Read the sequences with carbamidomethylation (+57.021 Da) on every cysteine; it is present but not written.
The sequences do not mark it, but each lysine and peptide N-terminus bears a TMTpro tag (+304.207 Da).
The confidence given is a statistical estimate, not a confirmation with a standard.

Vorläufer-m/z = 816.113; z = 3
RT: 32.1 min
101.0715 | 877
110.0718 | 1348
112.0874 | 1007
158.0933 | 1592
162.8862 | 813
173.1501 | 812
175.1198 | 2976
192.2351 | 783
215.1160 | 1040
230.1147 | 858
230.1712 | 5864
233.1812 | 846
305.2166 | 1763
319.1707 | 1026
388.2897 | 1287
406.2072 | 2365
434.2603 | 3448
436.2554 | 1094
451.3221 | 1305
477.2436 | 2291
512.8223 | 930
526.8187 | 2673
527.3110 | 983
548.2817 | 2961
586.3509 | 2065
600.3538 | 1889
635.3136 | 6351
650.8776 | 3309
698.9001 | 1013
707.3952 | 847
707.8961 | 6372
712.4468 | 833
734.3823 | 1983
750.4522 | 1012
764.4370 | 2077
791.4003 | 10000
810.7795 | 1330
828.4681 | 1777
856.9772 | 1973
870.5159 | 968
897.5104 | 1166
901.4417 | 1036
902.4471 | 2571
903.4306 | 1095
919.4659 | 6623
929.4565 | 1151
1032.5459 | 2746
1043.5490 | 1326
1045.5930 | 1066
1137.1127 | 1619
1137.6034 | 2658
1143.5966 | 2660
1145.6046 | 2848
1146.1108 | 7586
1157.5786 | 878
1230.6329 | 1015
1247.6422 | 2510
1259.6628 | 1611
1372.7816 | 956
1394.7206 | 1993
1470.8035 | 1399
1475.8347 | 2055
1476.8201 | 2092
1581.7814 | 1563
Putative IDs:
- EKGEFTNLQGVSAASSGR, 99%
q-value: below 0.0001 | Species: Mus musculus | Precursor neutral mass: 2445.317 Da
Marked peaks:
101.0715 | 877 = Q immonium
110.0718 | 1348 = ?
112.0874 | 1007 = R-NH3 immonium
158.0933 | 1592 = y1-NH3
162.8862 | 813 = ?
173.1501 | 812 = ?
175.1198 | 2976 = y1
192.2351 | 783 = ?
215.1160 | 1040 = y2-NH3
230.1147 | 858 = int. SAA
230.1712 | 5864 = ?
233.1812 | 846 = ?
305.2166 | 1763 = tag ion
319.1707 | 1026 = y3
388.2897 | 1287 = ?
406.2072 | 2365 = y4
434.2603 | 3448 = b1
436.2554 | 1094 = ?
451.3221 | 1305 = ?
477.2436 | 2291 = y5
512.8223 | 930 = ?
526.8187 | 2673 = b4++
527.3110 | 983 = ?
548.2817 | 2961 = y6
586.3509 | 2065 = ?
600.3538 | 1889 = b5++
635.3136 | 6351 = y7
650.8776 | 3309 = b6++
698.9001 | 1013 = b7-H2O++
707.3952 | 847 = ?
707.8961 | 6372 = b7++
712.4468 | 833 = ?
734.3823 | 1983 = y8
750.4522 | 1012 = ?
764.4370 | 2077 = b8++
791.4003 | 10000 = y9
810.7795 | 1330 = ?
828.4681 | 1777 = b9++
856.9772 | 1973 = b10++
870.5159 | 968 = ?
897.5104 | 1166 = b11-H2O++
901.4417 | 1036 = y10-H2O
902.4471 | 2571 = y10-NH3
903.4306 | 1095 = ?
919.4659 | 6623 = y10
929.4565 | 1151 = ?
1032.5459 | 2746 = y11
1043.5490 | 1326 = ?
1045.5930 | 1066 = ?
1137.1127 | 1619 = ?
1137.6034 | 2658 = ?
1143.5966 | 2660 = ?
1145.6046 | 2848 = ?
1146.1108 | 7586 = ?
1157.5786 | 878 = ?
1230.6329 | 1015 = ?
1247.6422 | 2510 = y13
1259.6628 | 1611 = ?
1372.7816 | 956 = ?
1394.7206 | 1993 = y14
1470.8035 | 1399 = ?
1475.8347 | 2055 = ?
1476.8201 | 2092 = ?
1581.7814 | 1563 = ?

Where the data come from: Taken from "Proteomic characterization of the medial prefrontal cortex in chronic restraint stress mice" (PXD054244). Origin (species): Mus musculus. The protease used was trypsin. Spectrometer: Orbitrap Fusion Lumos.